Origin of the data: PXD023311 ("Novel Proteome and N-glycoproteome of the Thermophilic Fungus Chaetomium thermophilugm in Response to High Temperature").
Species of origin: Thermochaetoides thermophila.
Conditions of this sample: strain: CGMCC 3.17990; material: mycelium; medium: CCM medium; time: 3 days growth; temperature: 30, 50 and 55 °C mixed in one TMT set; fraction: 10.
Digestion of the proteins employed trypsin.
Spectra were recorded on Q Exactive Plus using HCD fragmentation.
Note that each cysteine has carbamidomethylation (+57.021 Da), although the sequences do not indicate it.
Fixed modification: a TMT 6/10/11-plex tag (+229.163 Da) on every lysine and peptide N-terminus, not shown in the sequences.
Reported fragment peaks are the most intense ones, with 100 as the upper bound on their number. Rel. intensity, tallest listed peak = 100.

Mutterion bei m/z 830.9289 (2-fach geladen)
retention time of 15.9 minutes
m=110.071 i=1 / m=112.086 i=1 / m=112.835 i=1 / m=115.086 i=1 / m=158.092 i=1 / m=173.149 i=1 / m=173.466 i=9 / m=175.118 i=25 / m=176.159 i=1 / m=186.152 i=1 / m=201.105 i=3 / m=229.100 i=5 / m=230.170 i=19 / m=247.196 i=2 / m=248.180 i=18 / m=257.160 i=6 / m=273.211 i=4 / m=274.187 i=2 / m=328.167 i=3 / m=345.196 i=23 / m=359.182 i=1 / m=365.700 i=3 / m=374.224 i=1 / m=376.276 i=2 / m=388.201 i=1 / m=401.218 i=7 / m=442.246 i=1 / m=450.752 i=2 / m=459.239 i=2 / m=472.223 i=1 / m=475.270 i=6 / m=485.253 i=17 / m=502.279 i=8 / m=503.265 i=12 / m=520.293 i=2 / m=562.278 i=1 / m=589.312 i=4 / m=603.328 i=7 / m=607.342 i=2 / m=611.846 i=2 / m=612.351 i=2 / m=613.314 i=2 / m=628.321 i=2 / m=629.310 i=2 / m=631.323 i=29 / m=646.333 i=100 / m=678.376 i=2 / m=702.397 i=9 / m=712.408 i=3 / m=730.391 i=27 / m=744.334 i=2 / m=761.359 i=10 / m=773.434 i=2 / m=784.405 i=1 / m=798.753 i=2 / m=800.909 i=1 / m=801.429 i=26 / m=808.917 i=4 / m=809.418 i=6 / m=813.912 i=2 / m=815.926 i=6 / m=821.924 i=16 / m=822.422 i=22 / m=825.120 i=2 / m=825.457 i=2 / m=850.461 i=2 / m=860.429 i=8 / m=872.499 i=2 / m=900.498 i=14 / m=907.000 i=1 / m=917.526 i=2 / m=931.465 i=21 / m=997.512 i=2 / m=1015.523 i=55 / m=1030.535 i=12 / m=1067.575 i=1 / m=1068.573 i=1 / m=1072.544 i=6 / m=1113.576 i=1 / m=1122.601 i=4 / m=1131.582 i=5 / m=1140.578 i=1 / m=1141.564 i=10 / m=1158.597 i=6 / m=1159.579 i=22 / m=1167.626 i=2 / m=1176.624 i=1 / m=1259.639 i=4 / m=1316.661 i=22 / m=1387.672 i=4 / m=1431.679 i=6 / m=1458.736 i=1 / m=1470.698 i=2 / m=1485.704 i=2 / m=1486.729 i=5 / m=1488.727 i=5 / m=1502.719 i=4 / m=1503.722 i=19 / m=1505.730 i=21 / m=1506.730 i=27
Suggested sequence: DGTQVAVN(+0.98)GSPMVR (99%)
Modifications: deamidation on N8
Theoretical neutral mass: 1659.8453 Da
Intensity explained: 75%
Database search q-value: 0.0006
Protein: Thioredoxin domain-containing protein (CTHT_0072080, G0SFT6)
Position in protein: 86-99
Observed mass: 1659.843 Da
Interpreted peaks:
ion	m/z
y6	646.33
b8	1015.52
b4	631.32
b5	730.39
b6	801.43
y1	175.12
b1	345.20
y13	1316.66
b10	1159.58
precursor-17^2+	822.42
y9	931.47
cleaved tag	230.17
b3-18	485.25
precursor-18^2+	821.92
b7	900.50
y10	1030.54
b3	503.27
b10-18	1141.56
y7	761.36
a5	702.40
y4	502.28
y8	860.43
a4	603.33
b9	1072.54
a3	475.27
y2-17	257.16
y11	1158.60
a10	1131.58
int(PM)	229.10
b13	1486.73
b12	1387.67
y12	1259.64
y5	589.31
int(PMV)	328.17
int(PM-28)	201.11
y6-18	628.32
b8-18	997.51
a6	773.43
a7	872.50
y7-17	744.33
y2	274.19
y6-17	629.31
b4-18	613.31
y1-17	158.09
b6-17	784.41
y3-17	388.20
imm R-17	112.09
a13	1458.74
y11-18	1140.58
a2	374.22